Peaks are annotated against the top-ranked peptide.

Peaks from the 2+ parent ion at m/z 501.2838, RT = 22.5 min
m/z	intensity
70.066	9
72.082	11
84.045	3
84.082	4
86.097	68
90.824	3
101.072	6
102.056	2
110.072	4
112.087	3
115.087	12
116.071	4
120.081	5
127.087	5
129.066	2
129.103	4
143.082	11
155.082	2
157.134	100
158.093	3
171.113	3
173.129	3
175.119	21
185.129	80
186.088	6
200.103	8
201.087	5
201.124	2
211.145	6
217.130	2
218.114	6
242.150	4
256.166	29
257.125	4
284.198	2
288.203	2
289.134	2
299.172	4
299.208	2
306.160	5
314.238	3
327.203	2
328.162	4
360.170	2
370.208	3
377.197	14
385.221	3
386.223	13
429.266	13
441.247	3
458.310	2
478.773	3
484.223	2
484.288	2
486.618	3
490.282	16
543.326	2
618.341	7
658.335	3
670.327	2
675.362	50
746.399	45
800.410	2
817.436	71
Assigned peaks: {"175.12": "y1 +R", "306.16": "y2 +M", "377.20": "y3 +A", "490.28": "y4 +I", "618.34": "y5 +Q", "675.36": "y6 +G", "746.40": "y7 +A", "817.44": "y8 +A", "185.13": "b2 +AL", "256.17": "b3 +A", "327.20": "b4 +A", "158.09": "y1-NH3", "289.13": "y2-NH3", "360.17": "y3-NH3", "658.34": "y6-NH3", "800.41": "y8-NH3", "157.13": "a2", "299.21": "a4", "115.09": "AA-CO internal", "129.07": "AG internal", "143.08": "AA internal", "186.09": "GQ internal", "200.10": "AAG internal", "242.15": "QI internal", "257.13": "AGQ internal", "299.17": "GQI internal", "328.16": "AAGQ internal", "370.21": "AGQI internal", "84.05": "imm. Q-NH3", "86.10": "imm. L/I", "101.07": "imm. Q", "112.09": "imm. R-NH3"}
Proposed peptide: ALAAGQIAMR - 99%
From protein: Indoleamine 2,3-dioxygenase (NITINOP_1554, A0A0S4KQ16)

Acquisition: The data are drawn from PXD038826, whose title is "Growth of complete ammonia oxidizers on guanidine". Source organism: Candidatus Nitrospira inopinata. The enzyme used for digestion was trypsin. Instrument and fragmentation method: Q Exactive HF, HCD.